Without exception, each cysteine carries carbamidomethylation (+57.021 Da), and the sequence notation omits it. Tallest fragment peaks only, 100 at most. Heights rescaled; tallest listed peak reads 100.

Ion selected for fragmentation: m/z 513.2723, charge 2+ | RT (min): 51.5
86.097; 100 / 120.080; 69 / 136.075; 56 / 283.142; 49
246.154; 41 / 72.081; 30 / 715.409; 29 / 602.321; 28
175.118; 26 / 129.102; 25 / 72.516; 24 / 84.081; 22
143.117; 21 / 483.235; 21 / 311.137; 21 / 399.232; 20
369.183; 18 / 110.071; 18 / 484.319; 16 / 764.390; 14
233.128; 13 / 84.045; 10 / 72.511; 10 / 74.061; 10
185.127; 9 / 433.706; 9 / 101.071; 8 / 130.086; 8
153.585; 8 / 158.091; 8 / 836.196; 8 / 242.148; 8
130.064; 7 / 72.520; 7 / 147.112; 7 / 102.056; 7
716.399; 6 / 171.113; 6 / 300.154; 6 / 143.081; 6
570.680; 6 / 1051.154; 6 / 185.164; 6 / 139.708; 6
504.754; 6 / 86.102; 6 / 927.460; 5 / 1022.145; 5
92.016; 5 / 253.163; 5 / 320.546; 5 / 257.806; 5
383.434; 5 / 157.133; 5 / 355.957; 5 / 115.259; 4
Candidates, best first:
1. FYILQDAR, probability 0.95
Modifications: none
Calculated monoisotopic mass: 1024.5342 Da
Share of listed intensity explained: 51%
Taxon: Nitrospira moscoviensis
Stretches of unproven order: F1-Y2, L4-D6
Interpreted peaks: immonium Q-NH3 84.05; immonium L/I 86.10; immonium Q 101.07; immonium F 120.08; immonium Y 136.08; y1-NH3 158.09; y1 175.12; int(LQ) 242.15; y2 246.15; a2 283.14; b2 311.14; p-NH3++ 504.75; y5 602.32; y6 715.41

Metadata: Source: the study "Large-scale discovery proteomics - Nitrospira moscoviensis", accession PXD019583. Sample organism: Nitrospira moscoviensis. Sample conditions: run type: fraction series; strain: M-1; genome: NZ_CP011801.1; material: cells; medium: NOB mineral salts medium with nitrite; setting: membrane bioreactor, steady state; extract: soluble protein fraction, high pH reversed-phase fractionated; fraction: high pH fraction 5. Protein cleavage by trypsin. The instrument in this experiment was Q Exactive.